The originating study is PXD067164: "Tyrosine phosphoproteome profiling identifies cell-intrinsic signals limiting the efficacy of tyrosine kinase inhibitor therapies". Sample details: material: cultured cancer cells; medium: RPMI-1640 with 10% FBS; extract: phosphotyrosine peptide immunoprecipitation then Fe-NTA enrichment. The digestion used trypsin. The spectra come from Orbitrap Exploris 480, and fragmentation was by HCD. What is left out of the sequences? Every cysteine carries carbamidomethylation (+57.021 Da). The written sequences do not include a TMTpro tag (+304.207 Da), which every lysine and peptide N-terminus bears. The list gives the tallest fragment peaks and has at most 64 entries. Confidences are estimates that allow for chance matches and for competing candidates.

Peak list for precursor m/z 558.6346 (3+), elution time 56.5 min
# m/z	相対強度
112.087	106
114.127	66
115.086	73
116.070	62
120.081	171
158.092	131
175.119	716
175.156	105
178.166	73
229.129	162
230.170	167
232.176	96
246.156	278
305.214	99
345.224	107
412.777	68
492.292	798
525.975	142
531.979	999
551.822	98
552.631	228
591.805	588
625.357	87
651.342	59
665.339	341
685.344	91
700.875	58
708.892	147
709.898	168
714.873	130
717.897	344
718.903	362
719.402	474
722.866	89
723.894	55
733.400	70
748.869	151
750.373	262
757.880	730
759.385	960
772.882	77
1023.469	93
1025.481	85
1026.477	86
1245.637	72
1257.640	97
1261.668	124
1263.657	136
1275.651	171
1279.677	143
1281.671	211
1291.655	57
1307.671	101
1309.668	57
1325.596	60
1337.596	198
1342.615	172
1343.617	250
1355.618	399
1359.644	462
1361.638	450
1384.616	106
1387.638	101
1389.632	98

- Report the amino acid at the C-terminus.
  That is arginine (R).

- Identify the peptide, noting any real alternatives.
  SKY[Phospho]DFVAR, probability 0.99

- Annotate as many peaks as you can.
  492.292 y(4)
175.119 y(1)
591.805 b(4)++
665.339 b(5)++
246.156 y(2)
552.631 prec-H2O+++
120.081 immonium F
229.129 y(2)-NH3
525.975 prec-H3PO4+++
158.092 y(1)-NH3
714.873 b(6)++
345.224 y(3)
112.087 immonium R-NH3
305.214 intact tag
412.777 b(2)++